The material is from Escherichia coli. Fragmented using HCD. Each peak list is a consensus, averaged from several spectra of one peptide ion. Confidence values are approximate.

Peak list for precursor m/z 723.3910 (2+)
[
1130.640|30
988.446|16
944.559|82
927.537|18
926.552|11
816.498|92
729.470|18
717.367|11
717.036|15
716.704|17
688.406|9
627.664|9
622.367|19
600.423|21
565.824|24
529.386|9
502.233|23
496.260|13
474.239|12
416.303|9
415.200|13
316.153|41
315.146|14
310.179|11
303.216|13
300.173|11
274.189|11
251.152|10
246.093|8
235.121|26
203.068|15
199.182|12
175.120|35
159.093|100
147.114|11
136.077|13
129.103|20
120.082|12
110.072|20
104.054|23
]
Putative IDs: {"SDLWQSEALLRK": "high"}
PTMs: none | Molecular formula: C64H104N18O20 | Bonds covered: 10 of 11 | Residues the ladder does not order: S1-D2
Identified fragments: 147.114 y1+ +K; 303.216 y2+ +R; 416.303 y3+ +L; 529.386 y4+ +L; 600.423 y5+ +A; 729.470 y6+ +E; 816.498 y7+ +S; 944.559 y8+ +Q; 1130.640 y9+ +W; 565.824 y9++; 622.367 y10++ +L; 203.068 b2+ +SD; 316.153 b3+ +L; 502.233 b4+ +W; 129.103 y1-H2O+; 926.552 y8-H2O+; 927.537 y8-NH3+; 474.239 a4+; 300.173 int. LW; 315.146 int. WQ; 415.200 int. DLW; 159.093 imm(W)